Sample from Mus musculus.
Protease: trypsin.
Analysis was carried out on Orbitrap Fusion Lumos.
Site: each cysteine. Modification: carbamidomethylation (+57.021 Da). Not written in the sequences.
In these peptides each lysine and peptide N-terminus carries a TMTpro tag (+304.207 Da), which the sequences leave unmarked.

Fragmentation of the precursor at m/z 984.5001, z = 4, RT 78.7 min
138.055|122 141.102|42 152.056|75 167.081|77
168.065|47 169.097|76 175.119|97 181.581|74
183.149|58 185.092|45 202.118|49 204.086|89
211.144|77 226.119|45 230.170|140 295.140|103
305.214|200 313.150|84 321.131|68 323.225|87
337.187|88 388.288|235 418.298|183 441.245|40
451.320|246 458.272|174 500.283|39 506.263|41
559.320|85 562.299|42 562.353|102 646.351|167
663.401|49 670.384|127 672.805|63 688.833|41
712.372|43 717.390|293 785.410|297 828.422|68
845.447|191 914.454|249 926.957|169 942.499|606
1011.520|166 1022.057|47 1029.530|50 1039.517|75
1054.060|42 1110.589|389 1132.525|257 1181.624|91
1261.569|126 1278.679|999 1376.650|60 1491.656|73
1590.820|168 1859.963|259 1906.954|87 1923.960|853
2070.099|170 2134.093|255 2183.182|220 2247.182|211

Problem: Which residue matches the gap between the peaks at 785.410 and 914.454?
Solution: The match is glutamate (E): gap 129.044, residue mass 129.043.

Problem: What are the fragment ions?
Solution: 141.102 = int PA-CO, 167.081 = int PS-H2O, 169.097 = int PA, 175.119 = y1, 183.149 = int PL-CO, 185.092 = int PS, 211.144 = int PL, 226.119 = int QP, 295.140 = int PSQ-H2O, 305.214 = cleaved tag, 313.150 = int PSQ, 418.298 = b1, 441.245 = y4-NH3, 458.272 = y4, 506.263 = y10-H3PO4²⁺, 559.320 = y5, 562.353 = int EK, 646.351 = y6, 663.401 = int TEK, 670.384 = b3, 672.805 = b9-H2O²⁺, 688.833 = y13²⁺, 717.390 = y7, 785.410 = b4, 828.422 = y8-NH3, 845.447 = y8, 914.454 = b5, 942.499 = y9, 1011.520 = y10-H3PO4, 1110.589 = y11-H3PO4, 1132.525 = b7, 1181.624 = y12-H3PO4, 1261.569 = b8, 1278.679 = y13-H3PO4, 1376.650 = y13, 1491.656 = b10, 1590.820 = y16-H3PO4, 1859.963 = b11-CH4SO, 1923.960 = b11, 2070.099 = b13-CH4SO, 2134.093 = b13, 2183.182 = b14-CH4SO, 2247.182 = b14

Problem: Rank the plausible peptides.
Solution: LHDDEAM[+15.9949]ETEKPLLPSQPAVS[+79.9663]PQASTPVSR - 0.99

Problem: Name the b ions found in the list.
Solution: b1, b3, b4, b5, b7, b8, b10, b11, b13 and b14.

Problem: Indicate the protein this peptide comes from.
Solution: TP53-binding protein 1 (Tp53bp1, P70399), residues 409 to 438 (other genes whose proteins hold it: 1).